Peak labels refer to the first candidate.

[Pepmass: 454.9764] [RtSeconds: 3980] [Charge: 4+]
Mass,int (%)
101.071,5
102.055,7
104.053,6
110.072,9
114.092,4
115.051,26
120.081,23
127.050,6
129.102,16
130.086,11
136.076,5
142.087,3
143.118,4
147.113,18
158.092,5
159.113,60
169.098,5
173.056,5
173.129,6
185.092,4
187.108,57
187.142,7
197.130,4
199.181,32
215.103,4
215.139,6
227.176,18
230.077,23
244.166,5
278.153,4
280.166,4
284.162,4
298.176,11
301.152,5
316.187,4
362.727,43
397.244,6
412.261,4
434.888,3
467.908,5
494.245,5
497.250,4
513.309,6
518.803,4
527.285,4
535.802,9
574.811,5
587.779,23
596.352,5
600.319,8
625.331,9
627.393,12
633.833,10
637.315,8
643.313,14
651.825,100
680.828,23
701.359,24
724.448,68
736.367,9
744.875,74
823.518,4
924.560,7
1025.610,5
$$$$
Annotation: 102.055: imm(E); 115.051: b2; 129.102: y1-H2O; 130.086: y1-NH3; 136.076: imm(Y); 147.113: y1; 230.077: b3; 434.888: y9^3+; 467.908: y10^3+; 527.285: y7-NH3^2+; 535.802: y7^2+; 600.319: y8^2+; 643.313: y9-NH3^2+; 651.825: y9^2+; 701.359: y10^2+; 736.367: y11-NH3^2+; 744.875: y11^2+
Peptide: GGDVSVCEWYRRVYK (confidence 0.99)
Mods: none
Calculated monoisotopic mass: 1815.8726 Da
Mass error: +2.1 ppm
Bonds covered: 8 of 14
From protein: Cytochrome c oxidase subunit 6B1 (Cox6b1, P56391)
Precursor neutral mass: 1815.876 Da
Stretches of unproven order: W9-Y14
Likely also present: ILITTVPPNLRK (3+), giving 227.176: b2; 627.393: y5; 724.448: y6; 823.518: y7; 924.560: y8; 1025.610: y9

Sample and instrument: The sample was prepared from Mus musculus. Recorded for this sample: strain: C57BL/10J; extract: SDS lysate, MED FASP LysC and trypsin digest. Proteolysis was carried out with trypsin. MS/MS on Q Exactive HF, fragmentation by HCD.